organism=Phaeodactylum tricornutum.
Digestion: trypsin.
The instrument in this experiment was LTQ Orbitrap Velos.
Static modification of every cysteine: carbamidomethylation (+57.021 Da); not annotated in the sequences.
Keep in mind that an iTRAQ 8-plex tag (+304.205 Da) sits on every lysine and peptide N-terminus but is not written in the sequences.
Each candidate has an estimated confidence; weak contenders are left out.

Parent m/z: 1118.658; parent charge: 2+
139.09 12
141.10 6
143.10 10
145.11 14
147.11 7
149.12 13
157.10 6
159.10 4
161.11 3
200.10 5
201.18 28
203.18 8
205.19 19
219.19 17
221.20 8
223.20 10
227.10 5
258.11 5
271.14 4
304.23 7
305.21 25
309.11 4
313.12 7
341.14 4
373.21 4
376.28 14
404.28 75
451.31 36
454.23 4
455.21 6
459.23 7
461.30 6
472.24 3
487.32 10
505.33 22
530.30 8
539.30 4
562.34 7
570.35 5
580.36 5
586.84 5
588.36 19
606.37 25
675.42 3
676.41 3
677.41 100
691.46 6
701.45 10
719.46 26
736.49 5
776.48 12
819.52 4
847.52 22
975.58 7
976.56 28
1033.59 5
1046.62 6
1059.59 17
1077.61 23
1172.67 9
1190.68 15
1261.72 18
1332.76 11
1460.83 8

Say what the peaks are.
- 451.31: y1 +K
- 580.36: y2 +E
- 677.41: y3 +P
- 776.48: y4 +V
- 975.58: y6 +AQ
- 1046.62: y7 +A
- 404.28: b1 +V
- 505.33: b2 +T
- 606.37: b3 +T
- 719.46: b4 +L
- 847.52: b5 +Q
- 976.56: b6 +E
- 1077.61: b7 +T
- 1190.68: b8 +L
- 1261.72: b9 +A
- 1332.76: b10 +A
- 1460.83: b11 +Q
- 562.34: y2-H2O
- 487.32: b2-H2O
- 588.36: b3-H2O
- 701.45: b4-H2O
- 1059.59: b7-H2O
- 1172.67: b8-H2O
- 376.28: a1
- 691.46: a4
- 819.52: a5
- 200.10: AQ internal
- 227.10: PE internal
- 258.11: QE internal
- 271.14: AAQ internal
- 454.23: QVPE internal
- 305.21: whole tag

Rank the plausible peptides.
VTTLQETLAAQVPEK - 0.99

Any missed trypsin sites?
There are none.

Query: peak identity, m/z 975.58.
Ion y6 is the peak at m/z 975.58: the last 6 residues (AQVPEK), charge 1+.

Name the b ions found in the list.
b1, b2, b3, b4, b5, b6, b7, b8, b9, b10 and b11.